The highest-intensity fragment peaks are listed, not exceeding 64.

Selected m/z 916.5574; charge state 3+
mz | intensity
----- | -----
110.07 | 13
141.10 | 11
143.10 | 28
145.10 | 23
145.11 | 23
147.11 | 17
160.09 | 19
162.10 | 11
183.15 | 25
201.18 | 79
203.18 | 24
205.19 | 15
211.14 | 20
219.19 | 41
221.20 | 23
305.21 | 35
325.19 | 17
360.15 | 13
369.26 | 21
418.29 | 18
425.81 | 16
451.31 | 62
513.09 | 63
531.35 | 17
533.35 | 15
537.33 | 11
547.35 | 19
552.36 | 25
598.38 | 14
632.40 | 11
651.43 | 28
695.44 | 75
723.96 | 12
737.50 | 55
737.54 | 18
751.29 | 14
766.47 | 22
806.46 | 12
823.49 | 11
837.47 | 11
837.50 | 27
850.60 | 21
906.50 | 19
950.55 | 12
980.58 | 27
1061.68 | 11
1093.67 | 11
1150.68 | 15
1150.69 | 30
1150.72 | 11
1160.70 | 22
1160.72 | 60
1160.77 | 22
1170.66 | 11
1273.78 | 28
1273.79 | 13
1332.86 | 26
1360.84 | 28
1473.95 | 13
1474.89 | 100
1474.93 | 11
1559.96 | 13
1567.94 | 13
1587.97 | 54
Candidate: [iTRAQ8plex]-K[iTRAQ8plex]EGGLGPLNIPLLADVTK[iTRAQ8plex] (prob. 99%)
Formula: C104[13C]21H215N30[15N]3O34
Calculated mass: 2746.6725 Da
Intensity explained: 40%
Bonds covered: 12 of 17
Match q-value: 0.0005
Protein: Peroxiredoxin-2 (Prdx2, Q61171)
Location: 92-109
Organism: Mus musculus
Precursor neutral mass: 2746.650 Da
Ions assigned: 451.31 -> y1, 552.36 -> y2, 651.43 -> y3, 766.47 -> y4, 837.50 -> y5, 1160.72 -> y8, 1273.79 -> y9, 737.50 -> b1, 369.26 -> b1^2, 980.58 -> b4, 1093.67 -> b5, 547.35 -> b5^2, 1150.69 -> b6, 1360.84 -> b8, 1474.89 -> b9, 1587.97 -> b10, 1559.96 -> a10, 305.21 -> tag ion

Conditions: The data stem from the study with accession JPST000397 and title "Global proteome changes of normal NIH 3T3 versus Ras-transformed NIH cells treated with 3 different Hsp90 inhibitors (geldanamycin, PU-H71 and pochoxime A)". The sample material stems from Mus musculus. The enzyme used for digestion was trypsin. Measurements were performed with TripleTOF 5600 as the instrument.